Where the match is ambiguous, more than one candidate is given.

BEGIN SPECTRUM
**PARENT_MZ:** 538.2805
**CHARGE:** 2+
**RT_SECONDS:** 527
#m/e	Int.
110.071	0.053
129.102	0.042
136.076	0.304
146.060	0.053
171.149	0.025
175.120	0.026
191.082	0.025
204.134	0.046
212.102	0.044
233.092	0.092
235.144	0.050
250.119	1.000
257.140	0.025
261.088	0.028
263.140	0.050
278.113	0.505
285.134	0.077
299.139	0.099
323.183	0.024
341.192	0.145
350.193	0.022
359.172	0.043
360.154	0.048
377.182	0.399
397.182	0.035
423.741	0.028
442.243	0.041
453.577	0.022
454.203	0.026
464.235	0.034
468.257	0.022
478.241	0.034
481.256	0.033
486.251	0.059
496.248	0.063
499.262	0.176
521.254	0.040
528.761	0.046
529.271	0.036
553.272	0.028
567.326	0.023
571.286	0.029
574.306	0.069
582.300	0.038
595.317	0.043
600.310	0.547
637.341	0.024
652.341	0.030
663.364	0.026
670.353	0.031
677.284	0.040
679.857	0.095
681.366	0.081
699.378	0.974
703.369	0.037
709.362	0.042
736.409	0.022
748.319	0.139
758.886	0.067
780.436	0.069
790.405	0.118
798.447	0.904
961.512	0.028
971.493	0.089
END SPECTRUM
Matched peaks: 204.134 y2; 341.192 y3; 442.243 y4; 499.262 y5; 600.310 y6; 699.378 y7; 350.193 y7++; 798.447 y8; 961.512 y9; 481.256 y9++; 278.113 b2; 377.182 b3; 129.102 y1-H2O; 323.183 y3-H2O; 582.300 y6-H2O; 681.366 y7-H2O; 780.436 y8-H2O; 261.088 b2-NH3; 359.172 b3-H2O; 360.154 b3-NH3; 250.119 a2; 529.271 p-H2O++; 235.144 int YV-CO; 263.140 int YV; 397.182 int TGTH; 110.071 imm H; 136.076 imm Y
Likeliest peptide: NYVVTGTHGK (confidence 99%)
Formula: C47H74N14O15
Calculated monoisotopic mass: 1074.5458 Da
Precursor error: +0.6 ppm
Bond coverage: 8 of 9
From protein: UDP-N-acetylmuramate (Amuc_0681, B2UPY3)
Location: 107-116
Residues whose order the peaks leave open: G9-K10

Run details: The biological material was derived from Akkermansia muciniphila ATCC BAA-835. Recorded for this sample: strain: MucT (ATCC BAA-835); material: cells; medium: basal medium; treatment: vehicle control; time: 12 h. Proteolysis was carried out with trypsin. Spectra were acquired by HCD fragmentation; the instrument was Orbitrap Exploris 480.